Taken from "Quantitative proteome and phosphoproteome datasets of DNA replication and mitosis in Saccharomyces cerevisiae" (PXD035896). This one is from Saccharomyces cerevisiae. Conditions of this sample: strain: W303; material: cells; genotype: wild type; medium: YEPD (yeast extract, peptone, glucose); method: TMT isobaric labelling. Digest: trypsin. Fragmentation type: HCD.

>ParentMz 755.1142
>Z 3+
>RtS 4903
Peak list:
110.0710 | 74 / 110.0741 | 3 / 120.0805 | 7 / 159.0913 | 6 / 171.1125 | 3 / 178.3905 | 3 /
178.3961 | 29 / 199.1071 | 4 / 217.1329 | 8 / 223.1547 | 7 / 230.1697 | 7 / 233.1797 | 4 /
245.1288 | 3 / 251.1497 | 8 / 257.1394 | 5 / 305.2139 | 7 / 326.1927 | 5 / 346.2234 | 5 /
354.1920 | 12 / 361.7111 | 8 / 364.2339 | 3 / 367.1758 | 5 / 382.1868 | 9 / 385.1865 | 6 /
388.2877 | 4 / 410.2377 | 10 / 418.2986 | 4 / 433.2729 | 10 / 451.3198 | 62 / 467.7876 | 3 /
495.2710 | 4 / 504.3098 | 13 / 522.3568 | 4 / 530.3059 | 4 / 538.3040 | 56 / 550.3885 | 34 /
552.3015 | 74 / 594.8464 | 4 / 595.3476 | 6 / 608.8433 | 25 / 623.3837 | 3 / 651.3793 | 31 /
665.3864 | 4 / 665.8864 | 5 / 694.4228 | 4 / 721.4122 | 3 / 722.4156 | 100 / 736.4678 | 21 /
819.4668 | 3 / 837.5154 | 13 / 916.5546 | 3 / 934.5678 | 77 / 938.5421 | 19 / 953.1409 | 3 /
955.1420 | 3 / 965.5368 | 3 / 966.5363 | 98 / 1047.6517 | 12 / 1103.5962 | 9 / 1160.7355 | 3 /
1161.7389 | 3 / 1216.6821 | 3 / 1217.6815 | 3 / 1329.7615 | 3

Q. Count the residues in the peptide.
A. 14 residues long.

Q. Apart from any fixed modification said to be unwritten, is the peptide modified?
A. Yes, it bears a TMTpro tag on the N-terminus and a TMTpro tag on K14.

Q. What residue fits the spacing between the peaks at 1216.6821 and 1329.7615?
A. A gap of 113.0794 fits leucine or isoleucine (L/I), residue mass 113.0841.

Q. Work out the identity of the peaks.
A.
451.3198  y1
550.3885  y2
736.4678  y3
837.5154  y4
934.5678  y5
467.7876  y5(2+)
1047.6517  y6
1160.7355  y7
433.2729  b1
504.3098  b2
651.3793  b3
722.4156  b4
819.4668  b5
966.5363  b6
1103.5962  b7
552.3015  b7(2+)
1216.6821  b8
608.8433  b8(2+)
1329.7615  b9
665.3864  b9(2+)
916.5546  y5-H2O
623.3837  a3
694.4228  a4
938.5421  a6
171.1125  int(PT-CO)
199.1071  int(PT)
217.1329  int(PF-CO)
223.1547  int(HL-CO)
245.1288  int(PF)
251.1497  int(HL)
364.2339  int(HLL)
367.1758  int(PTW-H2O)
382.1868  int(PFH)
385.1865  int(PTW)
495.2710  int(PFHL)
110.0710  H immonium
120.0805  F immonium
159.0913  W immonium
305.2139  intact tag
665.8864  b9(2+)+i
1161.7389  y7+i
1217.6815  b8+i

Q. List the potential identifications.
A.
#1 (tmtpro)-QAFAPFHLLPTWVK(tmtpro), 99%

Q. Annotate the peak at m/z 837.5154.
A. The identity of the m/z 837.5154 peak is y4: the last 4 residues (TWVK), charge 1+.

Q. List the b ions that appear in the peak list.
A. b1, b2, b3, b4, b5, b6, b7, b8 and b9.